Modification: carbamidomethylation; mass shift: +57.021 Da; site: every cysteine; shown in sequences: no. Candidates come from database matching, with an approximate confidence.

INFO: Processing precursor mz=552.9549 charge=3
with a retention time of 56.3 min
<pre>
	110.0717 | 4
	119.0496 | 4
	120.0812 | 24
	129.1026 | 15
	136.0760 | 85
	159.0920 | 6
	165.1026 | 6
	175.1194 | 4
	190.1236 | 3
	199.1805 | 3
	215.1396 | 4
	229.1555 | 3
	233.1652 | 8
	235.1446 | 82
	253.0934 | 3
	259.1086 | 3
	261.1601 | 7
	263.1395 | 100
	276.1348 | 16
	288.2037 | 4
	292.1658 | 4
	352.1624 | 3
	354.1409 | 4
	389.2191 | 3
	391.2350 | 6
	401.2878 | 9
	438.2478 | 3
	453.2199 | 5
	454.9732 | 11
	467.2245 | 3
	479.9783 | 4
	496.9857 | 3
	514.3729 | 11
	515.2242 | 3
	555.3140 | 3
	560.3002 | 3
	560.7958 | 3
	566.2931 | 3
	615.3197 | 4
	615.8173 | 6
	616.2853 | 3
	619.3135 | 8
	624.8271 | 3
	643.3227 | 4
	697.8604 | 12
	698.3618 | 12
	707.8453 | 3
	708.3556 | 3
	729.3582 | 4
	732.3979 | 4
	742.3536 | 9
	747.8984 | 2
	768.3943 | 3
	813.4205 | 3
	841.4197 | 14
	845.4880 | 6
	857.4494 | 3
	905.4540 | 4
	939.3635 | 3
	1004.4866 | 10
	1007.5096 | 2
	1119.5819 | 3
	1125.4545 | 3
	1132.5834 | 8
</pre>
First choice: YVFQLTHDVYKPF
ID confidence: confident
Modified residues: none
Chemical formula: C82H113N17O20
Calculated mass: 1655.8348 Da
Explained intensity: 66%
Protein: Connector enhancer of kinase suppressor of ras 1 (CNKSR1, Q969H4)
Precursor neutral mass: 1655.843 Da
Residues whose order the peaks leave open: Y1-V2, F3-Q4, L5-T6, V9-Y10, P12-F13
Fragment assignments:
110.0717 imm H
120.0812 imm F
136.0760 imm Y
215.1396 internal-LT
235.1446 a2
253.0934 internal-HD
263.1395 b2
276.1348 internal-FQ
292.1658 internal-YK
352.1624 internal-HDV
354.1409 internal-THD
389.2191 internal-FQL
391.2350 y3
467.2245 internal-LTHD
515.2242 internal-HDVY
560.3002 y9 2+
615.3197 y10-H2O 2+
615.8173 y10-NH3 2+
697.8604 b11 2+
698.3618 b11 2+ M+1
768.3943 y6
905.4540 y7
1004.4866 b8
1119.5819 y9

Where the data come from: Sample: Homo sapiens. How were the ions fragmented? By HCD.